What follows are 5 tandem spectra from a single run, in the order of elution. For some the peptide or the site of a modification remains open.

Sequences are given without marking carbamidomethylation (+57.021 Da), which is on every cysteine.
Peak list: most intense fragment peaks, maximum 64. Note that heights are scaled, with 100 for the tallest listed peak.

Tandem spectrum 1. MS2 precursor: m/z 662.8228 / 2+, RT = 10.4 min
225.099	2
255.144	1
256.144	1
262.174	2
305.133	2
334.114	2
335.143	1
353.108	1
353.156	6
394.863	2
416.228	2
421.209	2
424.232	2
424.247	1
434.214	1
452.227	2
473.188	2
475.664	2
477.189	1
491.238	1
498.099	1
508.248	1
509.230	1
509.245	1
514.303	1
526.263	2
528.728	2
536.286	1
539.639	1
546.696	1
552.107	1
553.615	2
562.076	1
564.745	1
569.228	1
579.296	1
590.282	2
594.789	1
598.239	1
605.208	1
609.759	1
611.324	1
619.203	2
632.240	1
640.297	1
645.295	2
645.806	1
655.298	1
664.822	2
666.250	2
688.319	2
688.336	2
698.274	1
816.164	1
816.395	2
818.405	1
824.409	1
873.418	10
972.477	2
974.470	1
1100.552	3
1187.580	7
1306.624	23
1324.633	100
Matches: unidentified

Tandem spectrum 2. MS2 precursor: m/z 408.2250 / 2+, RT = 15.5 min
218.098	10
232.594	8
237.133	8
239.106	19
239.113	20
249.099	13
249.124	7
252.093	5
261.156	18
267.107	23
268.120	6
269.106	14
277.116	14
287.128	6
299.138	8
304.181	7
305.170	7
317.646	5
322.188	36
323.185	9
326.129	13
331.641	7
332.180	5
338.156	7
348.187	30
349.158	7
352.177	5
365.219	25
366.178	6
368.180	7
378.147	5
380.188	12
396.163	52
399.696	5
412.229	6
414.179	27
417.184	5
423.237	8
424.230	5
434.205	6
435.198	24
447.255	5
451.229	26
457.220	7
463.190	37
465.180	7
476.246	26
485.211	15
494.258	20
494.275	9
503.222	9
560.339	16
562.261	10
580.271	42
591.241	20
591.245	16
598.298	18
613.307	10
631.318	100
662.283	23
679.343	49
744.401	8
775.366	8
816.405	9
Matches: no confident match
Some peaks fit a peptide that may have been co-isolated: HMGHAGAIVSGGK [z=3] - y_3 261.156, b_2 269.106, b_3 326.129, y_4 348.187, y_5 447.255, b_4 463.190, y_6 560.339, b_6 591.245, b_7 662.283, b_8 775.366

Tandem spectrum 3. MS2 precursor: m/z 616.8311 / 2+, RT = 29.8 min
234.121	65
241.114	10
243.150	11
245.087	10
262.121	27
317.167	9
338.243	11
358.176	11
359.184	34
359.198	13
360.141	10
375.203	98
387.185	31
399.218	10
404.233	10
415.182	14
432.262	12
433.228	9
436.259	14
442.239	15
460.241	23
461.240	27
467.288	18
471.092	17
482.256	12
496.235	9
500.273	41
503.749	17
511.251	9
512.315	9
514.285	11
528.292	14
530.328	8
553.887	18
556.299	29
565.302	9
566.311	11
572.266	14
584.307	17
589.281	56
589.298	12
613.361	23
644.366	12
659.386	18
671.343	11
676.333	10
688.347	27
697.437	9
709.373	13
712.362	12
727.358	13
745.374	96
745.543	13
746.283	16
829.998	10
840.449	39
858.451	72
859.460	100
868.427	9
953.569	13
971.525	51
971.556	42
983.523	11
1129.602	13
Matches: not identified

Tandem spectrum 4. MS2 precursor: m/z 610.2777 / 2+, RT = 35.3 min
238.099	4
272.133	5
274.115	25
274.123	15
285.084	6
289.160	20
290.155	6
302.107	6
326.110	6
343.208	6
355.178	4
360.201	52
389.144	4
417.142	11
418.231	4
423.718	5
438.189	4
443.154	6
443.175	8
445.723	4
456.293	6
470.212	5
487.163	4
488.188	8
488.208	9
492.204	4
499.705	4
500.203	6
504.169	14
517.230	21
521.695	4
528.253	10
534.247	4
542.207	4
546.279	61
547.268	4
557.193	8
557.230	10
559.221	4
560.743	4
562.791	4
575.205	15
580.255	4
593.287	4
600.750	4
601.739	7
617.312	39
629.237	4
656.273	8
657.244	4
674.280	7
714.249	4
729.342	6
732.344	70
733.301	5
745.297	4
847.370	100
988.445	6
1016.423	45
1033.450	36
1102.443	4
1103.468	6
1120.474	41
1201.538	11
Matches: none found

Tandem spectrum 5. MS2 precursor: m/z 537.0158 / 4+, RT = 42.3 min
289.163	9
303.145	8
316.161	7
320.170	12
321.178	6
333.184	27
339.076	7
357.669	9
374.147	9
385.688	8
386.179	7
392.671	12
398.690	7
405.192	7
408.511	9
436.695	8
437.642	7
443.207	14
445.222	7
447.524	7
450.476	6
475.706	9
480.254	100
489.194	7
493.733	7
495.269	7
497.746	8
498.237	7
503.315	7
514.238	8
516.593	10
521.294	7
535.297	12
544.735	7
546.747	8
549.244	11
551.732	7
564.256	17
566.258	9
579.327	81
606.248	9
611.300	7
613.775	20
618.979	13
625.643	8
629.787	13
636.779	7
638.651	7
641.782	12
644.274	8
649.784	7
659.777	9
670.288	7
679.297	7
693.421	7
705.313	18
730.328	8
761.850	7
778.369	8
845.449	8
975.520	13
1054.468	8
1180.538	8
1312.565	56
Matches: no reliable match

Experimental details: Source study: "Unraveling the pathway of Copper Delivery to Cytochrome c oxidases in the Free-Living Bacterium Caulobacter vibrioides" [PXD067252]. The sample was sourced from Caulobacter vibrioides NA1000. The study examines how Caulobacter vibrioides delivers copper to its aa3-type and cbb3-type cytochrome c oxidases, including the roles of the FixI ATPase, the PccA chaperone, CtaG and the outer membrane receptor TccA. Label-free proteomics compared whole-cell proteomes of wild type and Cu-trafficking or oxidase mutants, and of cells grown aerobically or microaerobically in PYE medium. Enzyme used for proteolysis: trypsin. The spectra were recorded on timsTOF Pro.